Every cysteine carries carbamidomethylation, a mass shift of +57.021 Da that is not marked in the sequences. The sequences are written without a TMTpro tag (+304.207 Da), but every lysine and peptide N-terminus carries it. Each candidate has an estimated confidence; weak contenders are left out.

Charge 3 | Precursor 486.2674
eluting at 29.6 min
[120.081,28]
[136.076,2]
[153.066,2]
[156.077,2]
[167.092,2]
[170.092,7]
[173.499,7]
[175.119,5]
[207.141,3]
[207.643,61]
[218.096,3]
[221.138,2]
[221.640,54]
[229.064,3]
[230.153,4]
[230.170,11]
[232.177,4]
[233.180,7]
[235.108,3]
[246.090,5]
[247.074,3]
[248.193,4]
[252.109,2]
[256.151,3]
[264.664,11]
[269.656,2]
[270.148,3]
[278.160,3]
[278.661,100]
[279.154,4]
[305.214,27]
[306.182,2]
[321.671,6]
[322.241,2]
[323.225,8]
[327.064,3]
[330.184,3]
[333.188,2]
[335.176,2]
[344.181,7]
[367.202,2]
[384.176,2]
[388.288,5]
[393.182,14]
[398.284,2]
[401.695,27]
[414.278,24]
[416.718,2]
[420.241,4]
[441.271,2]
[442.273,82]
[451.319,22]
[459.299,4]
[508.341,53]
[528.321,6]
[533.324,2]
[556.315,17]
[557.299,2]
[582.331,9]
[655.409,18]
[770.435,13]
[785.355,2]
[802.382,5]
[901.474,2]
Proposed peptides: {"HNMDFGK": 0.99}
Modified residues: only the fixed ones; Formula: C52[13C]14H103N13[15N]4O17S; Bonds covered: 6 of 6; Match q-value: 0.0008; Observed mass: 1455.780 Da
Fragment annotation:
mz,ion
120.08,imm. F
218.10,int NM-CO
221.64,b1^2+
246.09,int NM
247.07,int MD
269.66,b2-H2O^2+
270.15,b2-NH3^2+
278.66,b2^2+
305.21,intact tag
335.18,b3-H2O^2+
344.18,b3^2+
393.18,b4-NH3^2+
401.70,b4^2+
414.28,a1
442.27,b1
451.32,y1
508.34,y2
528.32,a2
556.32,b2
655.41,y3
770.44,y4
785.36,b4-NH3
802.38,b4
901.47,y5

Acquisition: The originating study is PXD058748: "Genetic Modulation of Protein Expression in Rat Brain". The sample is from Rattus norvegicus. Sample details: material: whole brain. Digest: trypsin. MS instrument: Orbitrap Fusion | fragmentation: HCD.